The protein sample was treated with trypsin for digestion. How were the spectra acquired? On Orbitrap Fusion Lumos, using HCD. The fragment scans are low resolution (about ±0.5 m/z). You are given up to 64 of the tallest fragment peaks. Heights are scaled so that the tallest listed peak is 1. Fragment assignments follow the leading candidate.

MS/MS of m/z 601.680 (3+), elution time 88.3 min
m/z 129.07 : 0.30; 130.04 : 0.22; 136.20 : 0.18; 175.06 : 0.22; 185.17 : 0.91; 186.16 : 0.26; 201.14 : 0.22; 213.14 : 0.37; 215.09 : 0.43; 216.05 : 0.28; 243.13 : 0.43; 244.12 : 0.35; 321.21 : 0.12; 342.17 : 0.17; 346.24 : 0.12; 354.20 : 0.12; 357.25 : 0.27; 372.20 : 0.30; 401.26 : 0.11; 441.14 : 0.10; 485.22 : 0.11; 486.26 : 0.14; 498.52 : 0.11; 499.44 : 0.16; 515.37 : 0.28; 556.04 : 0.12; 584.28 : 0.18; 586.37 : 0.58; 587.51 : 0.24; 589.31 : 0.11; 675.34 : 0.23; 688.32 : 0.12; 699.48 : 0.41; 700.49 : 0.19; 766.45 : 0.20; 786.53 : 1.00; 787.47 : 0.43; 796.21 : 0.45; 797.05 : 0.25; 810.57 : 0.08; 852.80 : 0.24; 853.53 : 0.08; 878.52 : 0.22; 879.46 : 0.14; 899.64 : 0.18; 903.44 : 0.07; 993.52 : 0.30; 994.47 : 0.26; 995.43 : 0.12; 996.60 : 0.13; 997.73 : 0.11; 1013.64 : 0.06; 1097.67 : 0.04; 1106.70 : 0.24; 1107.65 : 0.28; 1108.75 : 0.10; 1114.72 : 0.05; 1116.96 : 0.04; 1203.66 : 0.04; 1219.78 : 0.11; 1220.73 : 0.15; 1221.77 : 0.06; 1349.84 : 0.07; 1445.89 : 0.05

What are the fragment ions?
y7	878.52
y8	993.52
y9	1106.70
y10	1219.78
y11(2+)	675.34
y13(2+)	796.21
y14(2+)	852.80
b2	213.14
b3	342.17
b5	584.28
b7	810.57
y1-18	129.07
y3-17	372.20
a2	185.17
imm. Y	136.20
y7 isotope	879.46

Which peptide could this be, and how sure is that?
VLELEILDLYGRLEK [almost certain, 99%]

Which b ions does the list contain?
b2, b3, b5 and b7.